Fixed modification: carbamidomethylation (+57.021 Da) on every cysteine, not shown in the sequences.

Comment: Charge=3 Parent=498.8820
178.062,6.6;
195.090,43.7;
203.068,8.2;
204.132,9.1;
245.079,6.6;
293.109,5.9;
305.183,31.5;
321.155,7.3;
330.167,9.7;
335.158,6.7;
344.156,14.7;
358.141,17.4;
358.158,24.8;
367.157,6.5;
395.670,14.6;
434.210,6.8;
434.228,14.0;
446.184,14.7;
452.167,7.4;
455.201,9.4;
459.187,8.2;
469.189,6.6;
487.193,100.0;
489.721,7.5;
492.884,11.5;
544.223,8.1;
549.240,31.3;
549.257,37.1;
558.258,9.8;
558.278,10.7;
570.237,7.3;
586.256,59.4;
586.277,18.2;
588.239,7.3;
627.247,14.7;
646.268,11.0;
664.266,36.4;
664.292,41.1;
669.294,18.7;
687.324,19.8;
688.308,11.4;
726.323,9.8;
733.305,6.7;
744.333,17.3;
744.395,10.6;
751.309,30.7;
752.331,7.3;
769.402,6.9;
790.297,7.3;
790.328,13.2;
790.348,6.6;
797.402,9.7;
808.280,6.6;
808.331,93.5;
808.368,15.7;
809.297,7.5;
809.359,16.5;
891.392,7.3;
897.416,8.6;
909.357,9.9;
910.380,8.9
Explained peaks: {"204.132": "y(2)", "305.183": "y(3)", "434.228": "y(4)", "549.257": "y(5)", "664.266": "y(6)", "751.309": "y(7)", "808.331": "y(8)", "455.201": "y(9)^2+", "195.090": "b(2)", "358.158": "b(3)", "487.193": "b(4)", "586.256": "b(5)", "344.156": "b(6)^2+", "744.333": "b(7)", "646.268": "b(12)^2+", "733.305": "y(7)-H2O", "367.157": "y(7)-H2O^2+", "790.328": "y(8)-H2O", "395.670": "y(8)-H2O^2+", "446.184": "y(9)-H2O^2+", "469.189": "b(4)-H2O", "669.294": "b(6)-H2O", "335.158": "b(6)-H2O^2+", "726.323": "b(7)-H2O", "492.884": "prec-H2O^3+", "203.068": "int SD", "245.079": "int DE", "330.167": "int EVT"}
Peptide: GHYEVTGSDDETGK - 0.99
Modified residues: none | Monoisotopic mass: 1493.6270 Da | Share of listed intensity explained: 64% | Bond coverage: 11 of 13 | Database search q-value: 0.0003 | Residues whose order the peaks leave open: G1-H2, G13-K14

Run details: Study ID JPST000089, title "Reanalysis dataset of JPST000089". Organism of origin: Homo sapiens. The sample: strain: TIG-120; material: dermal fibroblast cells. Digestion: trypsin. Instrument for these spectra: TripleTOF 5600.